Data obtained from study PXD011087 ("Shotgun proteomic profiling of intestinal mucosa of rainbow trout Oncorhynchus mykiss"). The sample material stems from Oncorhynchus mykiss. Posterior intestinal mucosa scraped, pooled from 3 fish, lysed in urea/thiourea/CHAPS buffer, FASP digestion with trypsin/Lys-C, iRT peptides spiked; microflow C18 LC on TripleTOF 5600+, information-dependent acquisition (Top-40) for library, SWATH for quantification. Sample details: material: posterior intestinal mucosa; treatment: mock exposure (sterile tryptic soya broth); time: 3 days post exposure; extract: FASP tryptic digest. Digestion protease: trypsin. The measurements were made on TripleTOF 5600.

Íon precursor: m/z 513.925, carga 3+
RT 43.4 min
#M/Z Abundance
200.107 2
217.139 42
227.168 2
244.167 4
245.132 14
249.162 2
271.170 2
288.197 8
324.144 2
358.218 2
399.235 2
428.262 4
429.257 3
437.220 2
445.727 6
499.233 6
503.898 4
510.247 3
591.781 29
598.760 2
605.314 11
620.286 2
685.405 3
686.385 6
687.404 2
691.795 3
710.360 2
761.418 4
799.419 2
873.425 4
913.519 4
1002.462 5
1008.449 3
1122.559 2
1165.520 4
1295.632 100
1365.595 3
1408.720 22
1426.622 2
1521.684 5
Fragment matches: y5 = 605.314, y6 +R = 761.418, y7²⁺ +E = 445.727, y8²⁺ +E = 510.247, y9²⁺ +Y = 591.781, y10 +I = 1295.632, y11 +I = 1408.720, b2 +MI = 245.132, b3 +I = 358.218, y7-NH3 = 873.425, y7-NH3²⁺ = 437.220, y8-NH3 = 1002.462, y9-NH3 = 1165.520, a2 = 217.139
Leading candidate: MIIYEERPTTMR
P(correct): 99%
Mods: none
Molecular formula: C66H110N18O20S2
Monoisotopic mass: 1538.7585 Da
Backbone bonds with an ion: 7 of 11
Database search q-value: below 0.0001
Observed mass: 1538.753 Da
Residues whose order the peaks leave open: P8-R12